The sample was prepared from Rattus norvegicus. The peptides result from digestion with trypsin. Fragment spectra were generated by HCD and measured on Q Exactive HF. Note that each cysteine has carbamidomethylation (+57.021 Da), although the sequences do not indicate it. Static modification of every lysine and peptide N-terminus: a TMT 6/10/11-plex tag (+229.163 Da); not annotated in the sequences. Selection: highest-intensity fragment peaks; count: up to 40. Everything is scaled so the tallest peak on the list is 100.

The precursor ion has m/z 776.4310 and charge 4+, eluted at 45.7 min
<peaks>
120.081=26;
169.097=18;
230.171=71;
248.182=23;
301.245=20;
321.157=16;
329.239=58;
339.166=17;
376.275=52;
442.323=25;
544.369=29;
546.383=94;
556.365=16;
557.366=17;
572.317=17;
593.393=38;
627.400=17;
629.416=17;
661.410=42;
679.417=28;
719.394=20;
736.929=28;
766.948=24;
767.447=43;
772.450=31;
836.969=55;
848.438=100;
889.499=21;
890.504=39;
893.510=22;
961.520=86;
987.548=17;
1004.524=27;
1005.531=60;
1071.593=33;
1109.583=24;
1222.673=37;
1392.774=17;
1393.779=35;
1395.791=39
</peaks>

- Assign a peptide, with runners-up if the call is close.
  SPASFEIPASTIEADGDGLNKPAK, 0.99

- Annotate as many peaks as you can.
  120.081 -> F immonium; 169.097 -> PA internal; 230.171 -> whole tag; 376.275 -> y1; 544.369 -> y3; 556.365 -> y6-NH3²⁺; 572.317 -> b4; 593.393 -> y7²⁺; 679.417 -> y9²⁺; 719.394 -> b5; 736.929 -> y10²⁺; 772.450 -> y11²⁺; 836.969 -> y12²⁺; 848.438 -> b6; 893.510 -> y13²⁺; 961.520 -> b7; 987.548 -> y15²⁺; 1071.593 -> y17²⁺; 1393.779 -> y23²⁺
Likely also present: VINAFDDGLK, 2+, precursor 775.46. Ions: 442.323 -> b2; 546.383 -> y3; 627.400 -> b4; 661.410 -> y4; 889.499 -> b6; 1004.524 -> b7